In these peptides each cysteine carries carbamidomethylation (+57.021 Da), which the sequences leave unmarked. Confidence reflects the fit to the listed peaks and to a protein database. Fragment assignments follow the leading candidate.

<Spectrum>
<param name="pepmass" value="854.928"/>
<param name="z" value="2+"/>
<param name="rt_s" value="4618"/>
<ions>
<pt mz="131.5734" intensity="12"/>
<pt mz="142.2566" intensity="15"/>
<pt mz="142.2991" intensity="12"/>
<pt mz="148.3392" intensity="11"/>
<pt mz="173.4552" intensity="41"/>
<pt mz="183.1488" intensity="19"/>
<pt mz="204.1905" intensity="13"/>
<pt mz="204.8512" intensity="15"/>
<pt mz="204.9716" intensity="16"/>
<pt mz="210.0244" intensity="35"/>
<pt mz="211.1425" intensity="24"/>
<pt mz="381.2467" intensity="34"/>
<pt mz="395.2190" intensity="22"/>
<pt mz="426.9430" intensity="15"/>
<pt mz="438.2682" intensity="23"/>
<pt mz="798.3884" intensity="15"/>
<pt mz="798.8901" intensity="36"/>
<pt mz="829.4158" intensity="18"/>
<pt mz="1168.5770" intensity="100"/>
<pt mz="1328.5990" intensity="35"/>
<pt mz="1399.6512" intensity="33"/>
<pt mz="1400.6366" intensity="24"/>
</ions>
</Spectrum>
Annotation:
- 829.4158: y8
- 1168.5770: y11
- 1328.5990: y12
- 798.3884: y15(2+)
- 211.1425: b2
- 381.2467: b4
- 438.2682: y4-18
- 183.1488: a2
Top candidate: LPVACPNQCGVGTVAR(+10.01) - 0.90
Elemental formula: C64[13C]6H119N19[15N]4O22S2
Monoisotopic mass: 1707.8424 Da
Backbone bonds with an ion: 5 of 15
Protein match: TNF receptor-associated factor 4 (TRAF4, Q9BUZ4)
Protein positions: 217-232
Species: Homo sapiens
Observed mass: 1707.841 Da
Order not shown by the fragments: V3-A4, P6-Q8, C9-R16

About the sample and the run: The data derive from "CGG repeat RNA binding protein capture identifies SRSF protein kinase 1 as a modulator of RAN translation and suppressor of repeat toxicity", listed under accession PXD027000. Species: Homo sapiens. The sample: strain: HEK293T; material: cells; extract: FLAG pull-down of PP7-tagged RNA. Proteins were proteolysed with trypsin. The instrument was Orbitrap Fusion, and the fragmentation method was HCD.